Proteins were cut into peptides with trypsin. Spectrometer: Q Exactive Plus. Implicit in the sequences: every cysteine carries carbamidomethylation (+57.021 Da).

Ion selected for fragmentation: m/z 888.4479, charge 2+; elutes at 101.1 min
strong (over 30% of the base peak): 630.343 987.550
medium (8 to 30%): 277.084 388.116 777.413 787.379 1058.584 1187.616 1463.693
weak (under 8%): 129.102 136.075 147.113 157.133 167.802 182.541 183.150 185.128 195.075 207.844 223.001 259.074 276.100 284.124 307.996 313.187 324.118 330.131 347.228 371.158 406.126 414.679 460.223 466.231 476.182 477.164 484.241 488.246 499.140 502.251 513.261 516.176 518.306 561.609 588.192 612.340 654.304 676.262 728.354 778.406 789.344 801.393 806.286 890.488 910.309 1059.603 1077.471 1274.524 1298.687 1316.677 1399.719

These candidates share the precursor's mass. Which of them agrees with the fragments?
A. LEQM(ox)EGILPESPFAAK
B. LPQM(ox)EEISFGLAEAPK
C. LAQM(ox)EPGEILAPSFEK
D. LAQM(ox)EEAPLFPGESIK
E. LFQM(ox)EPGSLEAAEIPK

D

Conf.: confident
Peak annotations:
| m/z | ion |
|---|---|
| 129.102 | y1-H2O |
| 147.113 | y1 |
| 157.133 | a2 |
| 185.128 | b2 |
| 259.074 | int. M(ox)E-H2O |
| 276.100 | int. QM(ox) |
| 277.084 | int. M(ox)E |
| 284.124 | int. PGE |
| 313.187 | b3 |
| 330.131 | int. EEA |
| 347.228 | y3 |
| 371.158 | int. PGES |
| 388.116 | int. M(ox)EE-H2O |
| 406.126 | int. M(ox)EE |
| 460.223 | b4 |
| 476.182 | int. AQM(ox)E |
| 477.164 | int. M(ox)EEA |
| 484.241 | int. PGESI |
| 612.340 | y6-H2O |
| 630.343 | y6 |
| 654.304 | b6-CH4SO |
| 777.413 | y7 |
| 787.379 | y14-H2O(2+) |
| 789.344 | b7 |
| 890.488 | y8 |
| 987.550 | y9 |
| 1058.584 | y10 |
| 1187.616 | y11 |
| 1316.677 | y12 |
| 1463.693 | y13 |